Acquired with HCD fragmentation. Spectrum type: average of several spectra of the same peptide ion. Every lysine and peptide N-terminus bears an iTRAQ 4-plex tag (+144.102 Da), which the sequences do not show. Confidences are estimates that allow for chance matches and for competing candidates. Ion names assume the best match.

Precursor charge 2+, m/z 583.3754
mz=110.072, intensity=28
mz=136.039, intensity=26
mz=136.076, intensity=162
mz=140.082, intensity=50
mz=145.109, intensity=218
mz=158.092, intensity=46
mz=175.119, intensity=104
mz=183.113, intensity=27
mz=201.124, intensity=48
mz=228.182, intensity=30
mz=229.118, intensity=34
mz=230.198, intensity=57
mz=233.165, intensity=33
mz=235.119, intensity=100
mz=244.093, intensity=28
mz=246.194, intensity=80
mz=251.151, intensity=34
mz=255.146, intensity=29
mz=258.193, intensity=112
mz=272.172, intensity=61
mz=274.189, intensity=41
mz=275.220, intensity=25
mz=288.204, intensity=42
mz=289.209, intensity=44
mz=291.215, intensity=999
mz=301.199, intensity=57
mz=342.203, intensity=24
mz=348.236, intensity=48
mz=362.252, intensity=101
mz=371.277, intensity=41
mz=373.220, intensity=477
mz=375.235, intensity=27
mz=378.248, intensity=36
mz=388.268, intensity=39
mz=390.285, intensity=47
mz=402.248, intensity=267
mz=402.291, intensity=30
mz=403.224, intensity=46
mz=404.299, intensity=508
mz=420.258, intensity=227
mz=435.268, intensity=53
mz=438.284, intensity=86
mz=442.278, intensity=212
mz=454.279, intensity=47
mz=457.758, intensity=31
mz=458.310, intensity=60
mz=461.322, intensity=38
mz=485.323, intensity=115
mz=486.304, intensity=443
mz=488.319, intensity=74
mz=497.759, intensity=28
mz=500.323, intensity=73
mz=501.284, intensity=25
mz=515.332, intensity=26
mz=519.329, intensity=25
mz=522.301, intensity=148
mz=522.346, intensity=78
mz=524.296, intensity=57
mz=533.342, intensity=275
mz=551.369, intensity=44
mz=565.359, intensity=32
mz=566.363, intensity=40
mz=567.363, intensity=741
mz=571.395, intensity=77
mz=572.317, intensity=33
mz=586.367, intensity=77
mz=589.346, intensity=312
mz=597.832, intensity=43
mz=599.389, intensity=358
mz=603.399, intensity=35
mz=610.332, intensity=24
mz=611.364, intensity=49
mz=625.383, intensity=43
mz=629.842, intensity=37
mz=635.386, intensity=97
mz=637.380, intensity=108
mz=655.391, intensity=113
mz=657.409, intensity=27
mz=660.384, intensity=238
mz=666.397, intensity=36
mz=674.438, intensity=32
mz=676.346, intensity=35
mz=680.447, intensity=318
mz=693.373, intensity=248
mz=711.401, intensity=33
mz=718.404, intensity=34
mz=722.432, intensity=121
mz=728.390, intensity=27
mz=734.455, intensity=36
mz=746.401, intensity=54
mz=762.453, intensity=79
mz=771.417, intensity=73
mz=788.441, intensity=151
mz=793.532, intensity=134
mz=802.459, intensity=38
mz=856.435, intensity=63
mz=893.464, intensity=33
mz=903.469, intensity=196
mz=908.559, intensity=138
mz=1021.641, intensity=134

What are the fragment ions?
| m/z | ion |
|---|---|
| 291.215 | y1 |
| 404.299 | y2 |
| 567.363 | y3 |
| 680.447 | y4 |
| 793.532 | y5 |
| 908.559 | y6 |
| 258.193 | b1 |
| 373.220 | b2 |
| 486.304 | b3 |
| 599.389 | b4 |
| 762.453 | b5 |
| 274.189 | y1-NH3 |
| 230.198 | a1 |
| 458.310 | a3 |
| 571.395 | a4 |
| 734.455 | a5 |
| 201.124 | int DL-CO |
| 229.118 | int DL |
| 342.203 | int DLI |
| 136.076 | imm. Y |
| 145.109 | whole tag |

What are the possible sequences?
LDLIYIK (prob. 0.99)